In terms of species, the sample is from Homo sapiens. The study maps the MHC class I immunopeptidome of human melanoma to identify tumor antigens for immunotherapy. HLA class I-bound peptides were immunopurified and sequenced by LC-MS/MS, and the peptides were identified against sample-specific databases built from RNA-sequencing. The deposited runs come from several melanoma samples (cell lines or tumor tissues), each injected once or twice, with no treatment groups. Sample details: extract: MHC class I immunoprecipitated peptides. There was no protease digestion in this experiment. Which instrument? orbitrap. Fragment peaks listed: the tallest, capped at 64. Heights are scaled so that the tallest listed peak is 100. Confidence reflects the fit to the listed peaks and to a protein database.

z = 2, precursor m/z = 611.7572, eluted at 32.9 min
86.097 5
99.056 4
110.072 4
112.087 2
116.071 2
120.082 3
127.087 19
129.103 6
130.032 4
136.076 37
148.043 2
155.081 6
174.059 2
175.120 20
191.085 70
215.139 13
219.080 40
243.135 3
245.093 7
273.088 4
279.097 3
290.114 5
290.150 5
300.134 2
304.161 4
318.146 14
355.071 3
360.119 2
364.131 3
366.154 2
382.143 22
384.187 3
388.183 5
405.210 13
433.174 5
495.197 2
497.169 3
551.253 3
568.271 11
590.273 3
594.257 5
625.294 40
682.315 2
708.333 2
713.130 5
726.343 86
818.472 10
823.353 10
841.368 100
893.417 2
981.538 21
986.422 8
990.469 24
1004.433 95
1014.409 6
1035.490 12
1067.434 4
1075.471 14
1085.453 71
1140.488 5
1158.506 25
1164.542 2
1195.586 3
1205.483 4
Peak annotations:
112.09: imm(R-NH3)
136.08: imm(Y)
155.08: b2-CH4SO
175.12: y1
191.09: a2
219.08: b2
279.10: internal-YD
304.16: y2
318.15: b3-CH4SO
364.13: b3-H2O
382.14: b3
388.18: y3-NH3
405.21: y3
433.17: b4-CH4SO
497.17: b4
568.27: y4
625.29: y5
708.33: y6-H2O
726.34: y6
823.35: y7-H2O
841.37: y7
986.42: y8-H2O
1004.43: y8
1075.47: y9
Rank 1: M[Oxidation]AYDTGYTER
Est. probability: 99%
Elemental formula: C51H75N13O20S
Error: +2.2 ppm
Cleavages seen: 9 of 9
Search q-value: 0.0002
Protein: Dipeptidyl peptidase 9 (DPP9, Q86TI2)
Protein positions: 760-769
Measured neutral mass: 1221.500 Da